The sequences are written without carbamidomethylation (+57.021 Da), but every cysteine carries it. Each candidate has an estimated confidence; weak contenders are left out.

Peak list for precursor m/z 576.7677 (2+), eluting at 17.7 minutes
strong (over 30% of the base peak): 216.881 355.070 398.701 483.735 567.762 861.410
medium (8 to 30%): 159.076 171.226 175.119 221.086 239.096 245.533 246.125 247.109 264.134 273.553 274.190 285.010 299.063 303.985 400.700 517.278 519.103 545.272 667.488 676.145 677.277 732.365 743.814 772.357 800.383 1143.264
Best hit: QYESQNEVR
Confidence: 0.99
PTMs: none | Precursor mass error: +0.1 ppm | Matched intensity: 21% | Cleavages seen: 5 of 8 | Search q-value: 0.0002 | Source protein: Intraflagellar transport protein 140 homolog (IFT140, E1B860) | Position in protein: 1014-1022 | Organism: Bos taurus | Measured neutral mass: 1151.521 Da
Annotated peaks:
ion	m/z
y1	175.12
y2	274.19
y4	517.28
y6	732.37
y7	861.41
a2	264.13
p-H2O++	567.76

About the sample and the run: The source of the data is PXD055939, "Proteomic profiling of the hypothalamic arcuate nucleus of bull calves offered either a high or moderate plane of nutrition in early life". Sample origin: Bos taurus. Sample details: material: hypothalamic arcuate nucleus. enzyme=trypsin. Note that the data were acquired on Q Exactive HF with HCD fragmentation.